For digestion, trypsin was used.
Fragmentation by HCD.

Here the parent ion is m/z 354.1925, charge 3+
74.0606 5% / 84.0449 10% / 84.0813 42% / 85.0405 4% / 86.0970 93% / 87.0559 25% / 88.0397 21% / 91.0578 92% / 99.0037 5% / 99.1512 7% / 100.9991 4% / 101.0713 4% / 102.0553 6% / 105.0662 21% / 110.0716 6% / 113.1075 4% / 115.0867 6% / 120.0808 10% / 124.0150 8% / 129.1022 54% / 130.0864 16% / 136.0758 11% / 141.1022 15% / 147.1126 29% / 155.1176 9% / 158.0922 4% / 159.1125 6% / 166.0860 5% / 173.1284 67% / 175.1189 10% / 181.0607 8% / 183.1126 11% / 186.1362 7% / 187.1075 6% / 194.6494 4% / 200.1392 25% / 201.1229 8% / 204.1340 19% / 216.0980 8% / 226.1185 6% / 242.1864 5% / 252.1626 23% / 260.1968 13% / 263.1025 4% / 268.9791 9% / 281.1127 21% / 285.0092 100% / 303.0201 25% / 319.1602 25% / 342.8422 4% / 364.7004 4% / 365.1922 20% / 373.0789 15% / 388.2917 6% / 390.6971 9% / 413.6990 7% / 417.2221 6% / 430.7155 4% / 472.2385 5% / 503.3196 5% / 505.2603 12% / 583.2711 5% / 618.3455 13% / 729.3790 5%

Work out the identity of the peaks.
86.0970 -> imm(L/I); 129.1022 -> y1-H2O; 84.0813 -> imm(K-NH3); 147.1126 -> y1; 200.1392 -> a2; 87.0559 -> a1; 252.1626 -> y4^2; 88.0397 -> imm(D); 365.1922 -> y6-NH3^2; 130.0864 -> y1-NH3; 260.1968 -> y2; 618.3455 -> y5; 84.0449 -> imm(Q-NH3); 186.1362 -> y3-NH3^2; 417.2221 -> y7^2; 388.2917 -> y3; 503.3196 -> y4; 242.1864 -> y2-H2O; 472.2385 -> internal DDKL; 74.0606 -> y1^2; 729.3790 -> y6-NH3; 194.6494 -> y3^2; 101.0713 -> imm(Q); 364.7004 -> y6-H2O^2

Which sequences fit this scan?
1. NLSQDDKLK (0.99)

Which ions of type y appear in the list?
y1, y2, y3, y4, y5 and y7.

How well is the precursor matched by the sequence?
Error in ppm: -0.3 (calculated m/z 354.1926).